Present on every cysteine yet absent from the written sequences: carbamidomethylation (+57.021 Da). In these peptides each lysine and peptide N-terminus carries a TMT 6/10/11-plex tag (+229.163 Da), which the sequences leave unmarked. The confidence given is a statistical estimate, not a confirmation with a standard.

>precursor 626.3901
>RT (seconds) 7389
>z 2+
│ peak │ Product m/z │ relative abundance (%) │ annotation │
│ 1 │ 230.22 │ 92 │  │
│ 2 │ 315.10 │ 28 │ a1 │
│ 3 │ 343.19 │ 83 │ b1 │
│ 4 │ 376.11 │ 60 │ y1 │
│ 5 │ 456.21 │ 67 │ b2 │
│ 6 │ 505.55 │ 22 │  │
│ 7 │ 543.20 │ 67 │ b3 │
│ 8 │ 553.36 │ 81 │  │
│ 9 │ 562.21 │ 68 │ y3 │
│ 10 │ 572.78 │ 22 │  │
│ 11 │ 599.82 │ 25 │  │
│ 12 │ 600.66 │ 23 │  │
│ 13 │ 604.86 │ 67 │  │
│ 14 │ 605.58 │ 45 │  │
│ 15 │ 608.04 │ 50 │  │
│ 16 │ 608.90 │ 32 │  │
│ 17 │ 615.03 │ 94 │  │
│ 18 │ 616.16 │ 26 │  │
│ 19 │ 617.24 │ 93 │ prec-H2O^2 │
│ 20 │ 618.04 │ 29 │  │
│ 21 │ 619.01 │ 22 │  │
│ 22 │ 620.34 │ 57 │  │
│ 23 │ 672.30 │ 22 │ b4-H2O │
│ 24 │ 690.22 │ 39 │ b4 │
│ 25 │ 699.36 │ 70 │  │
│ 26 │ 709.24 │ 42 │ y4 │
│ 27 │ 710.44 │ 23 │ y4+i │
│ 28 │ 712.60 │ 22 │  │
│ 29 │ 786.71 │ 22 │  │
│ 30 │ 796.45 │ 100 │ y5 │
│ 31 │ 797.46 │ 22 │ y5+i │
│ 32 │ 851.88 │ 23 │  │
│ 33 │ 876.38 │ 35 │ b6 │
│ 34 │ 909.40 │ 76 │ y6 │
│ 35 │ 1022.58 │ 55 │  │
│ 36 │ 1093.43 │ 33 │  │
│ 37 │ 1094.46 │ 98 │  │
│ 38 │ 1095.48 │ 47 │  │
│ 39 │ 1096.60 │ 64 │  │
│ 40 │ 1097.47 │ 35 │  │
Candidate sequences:
1. LLSFGEK (0.99)
Monoisotopic mass: 1250.7640 Da; Precursor mass error: +1.3 ppm; Share of listed intensity explained: 42%; Bonds covered: 5 of 6; Residues the ladder does not order: G5-E6

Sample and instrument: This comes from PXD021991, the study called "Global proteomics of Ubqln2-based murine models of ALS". Species listed for the study: Homo sapiens and Mus musculus. Experimental condition: material: hippocampus; tmt channels: Ubqln2 knockout and wild type littermates mixed; method: TMT10-plex SPS-MS3, Orbitrap Fusion; fraction: 8. Digestion: trypsin. The fragments were produced by CID. Expect fragment mass errors of up to 0.5 m/z.